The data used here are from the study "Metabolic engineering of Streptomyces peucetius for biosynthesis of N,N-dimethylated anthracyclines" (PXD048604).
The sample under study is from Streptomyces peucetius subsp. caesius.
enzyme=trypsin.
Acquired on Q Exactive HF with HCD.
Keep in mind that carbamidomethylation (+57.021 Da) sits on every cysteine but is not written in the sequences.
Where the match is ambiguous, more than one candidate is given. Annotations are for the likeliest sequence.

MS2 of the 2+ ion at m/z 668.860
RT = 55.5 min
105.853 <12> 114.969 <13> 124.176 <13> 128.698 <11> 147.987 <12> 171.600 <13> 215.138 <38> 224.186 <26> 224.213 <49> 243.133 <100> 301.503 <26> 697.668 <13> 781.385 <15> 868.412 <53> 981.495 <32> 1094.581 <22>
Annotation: y7 781.39; y8 868.41; y9 981.50; y10 1094.58; b2 243.13; a2 215.14
Shortlist:
#1 LEILSSFVSEGR: probable, 90%
Modifications: none | Precursor neutral mass: 1335.705 Da | Order not shown by the fragments: L1-E2, S6-R12